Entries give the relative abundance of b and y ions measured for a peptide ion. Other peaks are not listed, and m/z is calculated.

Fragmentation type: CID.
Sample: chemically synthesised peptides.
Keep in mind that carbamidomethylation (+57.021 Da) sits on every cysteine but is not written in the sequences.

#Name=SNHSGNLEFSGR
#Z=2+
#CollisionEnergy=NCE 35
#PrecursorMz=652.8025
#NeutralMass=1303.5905
Peak	mz	Abundance	ion
1	1103.523	6	y10
2	1073.465	2	b10
3	986.433	4	b9
4	966.464	53	y9
5	879.432	35	y8
6	839.364	8	b8
7	822.410	8	y7
8	710.322	6	b7
9	708.367	7	y6
10	609.286	4	y11++
11	597.238	4	b6
12	595.283	11	y5
13	552.265	100	y10++
14	537.236	1	b10++
15	483.195	1	b5
16	466.241	16	y4
17	426.173	8	b4
18	339.141	7	b3
19	319.172	4	y3
20	232.140	2	y2

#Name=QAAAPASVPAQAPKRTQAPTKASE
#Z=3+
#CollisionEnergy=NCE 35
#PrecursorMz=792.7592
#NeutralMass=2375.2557
Peak	mz	Abundance	ion
1	1089.087	28	y22++
2	1053.569	12	y21++
3	1018.050	100	y20++
4	969.524	2	y19++
5	934.005	3	y18++
6	890.489	2	y17++
7	840.955	7	y16++
8	703.362	4	y7
9	342.177	4	b4
10	271.140	3	b3

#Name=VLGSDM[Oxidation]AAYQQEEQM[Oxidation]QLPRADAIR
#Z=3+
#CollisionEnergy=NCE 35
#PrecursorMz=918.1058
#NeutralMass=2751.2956
Peak	mz	Abundance	ion
1	1954.852	1	b17
2	1438.615	1	b13
3	1309.573	2	b12
4	1289.599	1	b23++
5	1270.579	100	y22++
6	1242.068	13	y21++
7	1233.057	2	b22++
8	1198.552	26	y20++
9	1197.539	4	b21++
10	1186.636	1	y10
11	1180.530	3	b11
12	1141.039	37	y19++
13	1140.025	7	b20++
14	1104.507	6	b19++
15	1067.521	46	y18++
16	1052.472	5	b10
17	1039.601	2	y9
18	1032.002	72	y17++
19	996.484	96	y16++
20	850.923	30	y14++
21	798.458	2	y7
22	786.894	28	y13++
23	761.350	20	b8
24	722.372	16	y12++
25	701.405	2	y6
26	690.313	7	b7
27	657.851	8	y11++
28	619.276	4	b6
29	593.822	6	y10++
30	545.304	2	y5
31	520.304	4	y9++
32	474.267	2	y4
33	472.240	5	b5
34	456.275	7	y8++
35	399.733	16	y7++
36	359.240	6	y3
37	357.213	1	b4

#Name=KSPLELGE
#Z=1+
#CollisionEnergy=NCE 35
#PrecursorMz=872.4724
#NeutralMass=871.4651
Peak	mz	Abundance	ion
1	744.377	29	y7
2	725.419	28	b7
3	668.398	40	b6
4	657.345	100	y6
5	560.293	1	y5
6	555.314	16	b5
7	447.209	2	y4
8	426.271	4	b4